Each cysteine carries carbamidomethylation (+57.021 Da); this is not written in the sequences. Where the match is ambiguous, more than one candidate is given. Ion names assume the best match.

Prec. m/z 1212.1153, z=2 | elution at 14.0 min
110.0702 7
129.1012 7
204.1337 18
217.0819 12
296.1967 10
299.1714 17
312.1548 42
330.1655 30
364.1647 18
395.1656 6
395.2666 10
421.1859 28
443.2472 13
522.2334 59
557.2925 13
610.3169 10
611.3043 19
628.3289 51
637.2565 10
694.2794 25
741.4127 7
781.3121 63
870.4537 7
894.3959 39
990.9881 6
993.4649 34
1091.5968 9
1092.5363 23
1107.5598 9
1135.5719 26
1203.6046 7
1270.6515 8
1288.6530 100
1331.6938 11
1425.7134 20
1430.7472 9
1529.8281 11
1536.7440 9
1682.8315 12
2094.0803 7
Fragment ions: 204.1337 is y2 +GK; 364.1647 is y3 +C; 421.1859 is y4 +G; 522.2334 is y5 +T; 637.2565 is y6 +D; 694.2794 is y7 +G; 781.3121 is y8 +S; 894.3959 is y9 +I; 993.4649 is y10 +V; 1092.5363 is y11 +V; 1288.6530 is y13 +PV; 1425.7134 is y14 +H; 990.9881 is y19 2+; 217.0819 is b2 +DT; 330.1655 is b3 +I; 443.2472 is b4 +L; 557.2925 is b5 +N; 628.3289 is b6 +A; 741.4127 is b7 +I; 870.4537 is b8 +E; 1135.5719 is b10 +QH; 1331.6938 is b12 +PV; 1529.8281 is b14 +VV; 129.1012 is y1-H2O; 1270.6515 is y13-H2O; 1536.7440 is y15-NH3; 312.1548 is b3-H2O; 610.3169 is b6-H2O; 611.3043 is b6-NH3; 1203.6046 is prec-NH3 2+; 296.1967 is int. PVV; 299.1714 is int. LNA; 395.1656 is int. EQH; 395.2666 is int. PVVV; 110.0702 is Imm-H
Proposed peptide: DTILNAIEQHPVVVISGDTGCGK (confidence 99%)
Elemental formula: C103H171N29O36S | Calculated mass: 2422.2162 Da | Mass error: -0.1 ppm | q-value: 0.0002 | Order not shown by the fragments: D1-T2, P11-V12, G22-K23

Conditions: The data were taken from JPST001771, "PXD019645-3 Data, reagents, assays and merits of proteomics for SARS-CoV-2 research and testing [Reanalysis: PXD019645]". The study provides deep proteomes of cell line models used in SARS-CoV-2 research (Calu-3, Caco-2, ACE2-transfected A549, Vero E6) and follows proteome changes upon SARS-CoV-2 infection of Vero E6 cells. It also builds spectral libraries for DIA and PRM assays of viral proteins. The protease used was trypsin. Spectra were acquired on Orbitrap Fusion Lumos.